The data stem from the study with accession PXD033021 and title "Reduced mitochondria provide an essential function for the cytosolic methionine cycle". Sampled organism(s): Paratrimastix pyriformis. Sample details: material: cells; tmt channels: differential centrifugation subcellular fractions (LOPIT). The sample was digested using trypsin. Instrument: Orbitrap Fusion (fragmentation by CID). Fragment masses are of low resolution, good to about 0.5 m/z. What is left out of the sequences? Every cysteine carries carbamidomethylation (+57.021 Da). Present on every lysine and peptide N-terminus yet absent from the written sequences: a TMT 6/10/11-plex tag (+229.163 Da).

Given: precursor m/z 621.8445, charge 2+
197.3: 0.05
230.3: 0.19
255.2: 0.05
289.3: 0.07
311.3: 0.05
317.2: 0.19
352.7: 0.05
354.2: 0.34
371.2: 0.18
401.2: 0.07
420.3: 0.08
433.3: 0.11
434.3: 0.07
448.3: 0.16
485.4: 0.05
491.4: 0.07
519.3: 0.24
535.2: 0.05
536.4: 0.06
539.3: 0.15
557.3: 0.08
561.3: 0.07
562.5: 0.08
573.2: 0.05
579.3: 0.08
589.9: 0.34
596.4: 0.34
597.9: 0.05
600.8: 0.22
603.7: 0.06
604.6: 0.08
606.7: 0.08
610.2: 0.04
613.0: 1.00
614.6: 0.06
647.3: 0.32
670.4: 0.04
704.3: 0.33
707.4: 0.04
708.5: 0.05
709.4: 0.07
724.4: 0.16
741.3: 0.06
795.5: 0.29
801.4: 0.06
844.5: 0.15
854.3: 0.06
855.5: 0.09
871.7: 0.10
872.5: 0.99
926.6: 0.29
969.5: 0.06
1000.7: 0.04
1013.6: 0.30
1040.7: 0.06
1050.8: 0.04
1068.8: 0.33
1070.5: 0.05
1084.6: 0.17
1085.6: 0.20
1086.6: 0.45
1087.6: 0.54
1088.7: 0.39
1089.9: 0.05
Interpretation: SMAQGPAPVR - very strong, 99%
Modifications: only the fixed ones | Formula: C50[13C]4H92N15[15N]O15S | Matched intensity: 57% | Backbone bonds with an ion: 9 of 9 | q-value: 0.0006 | Protein: Mannose-1-phosphate guanylyltransferase (PAPYR_3504, A0ABQ8URW0) | Specificity: one end was not made by the enzyme
Interpreted peaks:
197.3: 0.05 (none)
230.3: 0.19 (none)
255.2: 0.05 (none)
289.3: 0.07 (a1)
311.3: 0.05 (none)
317.2: 0.19 (b1)
352.7: 0.05 (none)
354.2: 0.34 (y3-17)
371.2: 0.18 (y3)
401.2: 0.07 (none)
420.3: 0.08 (a2)
433.3: 0.11 (none)
434.3: 0.07 (none)
448.3: 0.16 (b2)
485.4: 0.05 (none)
491.4: 0.07 (a3)
519.3: 0.24 (b3)
535.2: 0.05 (none)
536.4: 0.06 (none)
539.3: 0.15 (y5)
557.3: 0.08 (none)
561.3: 0.07 (none)
562.5: 0.08 (none)
573.2: 0.05 (none)
579.3: 0.08 (y6-17)
589.9: 0.34 (none)
596.4: 0.34 (y6)
597.9: 0.05 (none)
600.8: 0.22 (none)
603.7: 0.06 (none)
604.6: 0.08 (none)
606.7: 0.08 (none)
610.2: 0.04 (none)
613.0: 1.00 (parent-18^2+)
614.6: 0.06 (none)
647.3: 0.32 (b4)
670.4: 0.04 (none)
704.3: 0.33 (b5)
707.4: 0.04 (y7-17)
708.5: 0.05 (none)
709.4: 0.07 (none)
724.4: 0.16 (y7)
741.3: 0.06 (none)
795.5: 0.29 (y8)
801.4: 0.06 (b6)
844.5: 0.15 (a7)
854.3: 0.06 (none)
855.5: 0.09 (b7-17)
871.7: 0.10 (none)
872.5: 0.99 (b7)
926.6: 0.29 (y9)
969.5: 0.06 (b8)
1000.7: 0.04 (none)
1013.6: 0.30 (none)
1040.7: 0.06 (a9)
1050.8: 0.04 (none)
1068.8: 0.33 (b9)
1070.5: 0.05 (none)
1084.6: 0.17 (none)
1085.6: 0.20 (none)
1086.6: 0.45 (none)
1087.6: 0.54 (none)
1088.7: 0.39 (none)
1089.9: 0.05 (none)